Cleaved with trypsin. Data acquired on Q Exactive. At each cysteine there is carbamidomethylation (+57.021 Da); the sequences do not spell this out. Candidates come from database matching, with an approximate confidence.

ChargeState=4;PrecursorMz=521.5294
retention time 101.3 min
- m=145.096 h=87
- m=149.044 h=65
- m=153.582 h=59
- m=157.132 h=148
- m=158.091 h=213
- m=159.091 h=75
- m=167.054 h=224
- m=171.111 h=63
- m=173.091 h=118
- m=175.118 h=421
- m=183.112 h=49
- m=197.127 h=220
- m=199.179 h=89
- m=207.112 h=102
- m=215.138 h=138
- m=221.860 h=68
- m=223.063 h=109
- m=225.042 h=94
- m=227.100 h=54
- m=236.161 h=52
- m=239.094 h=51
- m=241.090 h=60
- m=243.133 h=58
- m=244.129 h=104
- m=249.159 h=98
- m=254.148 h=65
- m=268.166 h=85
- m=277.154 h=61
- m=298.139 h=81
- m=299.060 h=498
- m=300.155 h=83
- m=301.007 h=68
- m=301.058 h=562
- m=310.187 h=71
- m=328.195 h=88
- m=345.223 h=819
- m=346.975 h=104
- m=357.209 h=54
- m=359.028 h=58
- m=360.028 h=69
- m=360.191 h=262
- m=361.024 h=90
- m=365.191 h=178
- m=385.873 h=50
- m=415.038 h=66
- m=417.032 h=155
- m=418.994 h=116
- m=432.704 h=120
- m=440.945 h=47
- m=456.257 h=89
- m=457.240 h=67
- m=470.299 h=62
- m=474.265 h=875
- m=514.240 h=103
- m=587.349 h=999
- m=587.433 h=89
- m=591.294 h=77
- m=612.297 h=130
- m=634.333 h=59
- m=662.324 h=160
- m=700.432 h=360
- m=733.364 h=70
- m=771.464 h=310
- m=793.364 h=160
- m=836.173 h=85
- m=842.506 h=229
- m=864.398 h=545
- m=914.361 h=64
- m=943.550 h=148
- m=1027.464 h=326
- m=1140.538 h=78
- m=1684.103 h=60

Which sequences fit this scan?
LNHPEAMAYLTAAILEGIR - very strong, 99%

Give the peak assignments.
587.349 y5, 474.265 y4, 345.223 y3, 864.398 b8, 175.118 y1, 700.432 y6, 1027.464 b9, 771.464 y7, 842.506 y8, 197.127 int. LT-H2O, 158.091 y1-NH3, 365.191 b3, 662.324 b6, 793.364 b7, 943.550 y9, 215.138 int. LT, 612.297 b11-H2O++, 432.704 b8++, 173.091 int. TA, 244.129 int. TAA, 514.240 b9++, 249.159 int. YL-CO, 456.257 y4-H2O, 328.195 y3-NH3, 145.096 int. TA-CO, 300.155 int. LEG, 298.139 int. PEA, 1140.538 b10, 457.240 y4-NH3, 171.111 int. GI, 277.154 int. YL, 634.333 a6, 243.133 int. LE, 227.100 int. PE, 357.209 int. LTAA

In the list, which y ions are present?
y1, y3, y4, y5, y6, y7, y8 and y9.

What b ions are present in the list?
b3, b6, b7, b8, b9 and b10.

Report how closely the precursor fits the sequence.
Calculation gives m/z 521.5306, hence an error of -2.3 ppm.

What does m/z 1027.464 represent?
The ion at m/z 1027.464 is b9, corresponding to the first 9 residues (LNHPEAMAY), charge 1+.